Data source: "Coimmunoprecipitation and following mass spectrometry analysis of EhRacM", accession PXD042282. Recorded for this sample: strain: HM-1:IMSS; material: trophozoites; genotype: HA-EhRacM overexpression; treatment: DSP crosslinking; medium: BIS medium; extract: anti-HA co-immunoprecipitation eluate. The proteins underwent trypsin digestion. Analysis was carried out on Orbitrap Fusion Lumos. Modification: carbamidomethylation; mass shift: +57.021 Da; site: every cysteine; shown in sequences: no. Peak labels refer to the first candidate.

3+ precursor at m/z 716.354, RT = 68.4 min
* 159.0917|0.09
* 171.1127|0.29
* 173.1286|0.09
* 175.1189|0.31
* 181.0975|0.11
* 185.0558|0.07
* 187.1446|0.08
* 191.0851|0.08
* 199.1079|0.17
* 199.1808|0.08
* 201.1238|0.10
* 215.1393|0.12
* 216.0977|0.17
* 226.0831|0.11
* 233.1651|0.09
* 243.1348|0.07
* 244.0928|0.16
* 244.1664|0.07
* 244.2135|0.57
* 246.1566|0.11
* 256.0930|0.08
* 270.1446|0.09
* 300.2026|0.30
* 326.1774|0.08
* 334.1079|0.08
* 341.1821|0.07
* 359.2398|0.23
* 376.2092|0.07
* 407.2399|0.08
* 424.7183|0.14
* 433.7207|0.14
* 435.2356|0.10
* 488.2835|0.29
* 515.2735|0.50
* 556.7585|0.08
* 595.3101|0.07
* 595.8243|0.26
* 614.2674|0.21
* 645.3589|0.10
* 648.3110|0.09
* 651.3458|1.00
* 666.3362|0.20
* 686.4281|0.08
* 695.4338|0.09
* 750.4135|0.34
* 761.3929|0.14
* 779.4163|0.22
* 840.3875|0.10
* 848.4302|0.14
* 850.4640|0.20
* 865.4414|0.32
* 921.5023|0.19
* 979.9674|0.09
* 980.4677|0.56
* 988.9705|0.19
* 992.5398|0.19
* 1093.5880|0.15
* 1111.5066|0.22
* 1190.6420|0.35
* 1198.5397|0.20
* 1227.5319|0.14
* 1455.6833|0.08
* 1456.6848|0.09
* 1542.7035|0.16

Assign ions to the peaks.
175.12 = y1; 246.16 = y2; 359.24 = y3; 488.28 = y4; 651.35 = y5; 326.18 = y5 2+; 750.41 = y6; 865.44 = y7; 980.47 = y8; 1111.51 = y9; 1198.54 = y10; 1455.68 = y13; 1542.70 = y14; 840.39 = y15 2+; 988.97 = y18 2+; 171.11 = b2; 979.97 = y18-H2O 2+; 173.13 = TV-CO internal; 181.10 = PT-H2O internal; 199.11 = PT internal; 201.12 = TV internal; 215.14 = EI-CO internal; 243.13 = EI internal; 334.11 = SMD internal; 435.24 = PTVH internal; 1456.68 = y13 isotope

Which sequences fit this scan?
GIPTVHSGSISMDDVYEIAR
Certainty: secure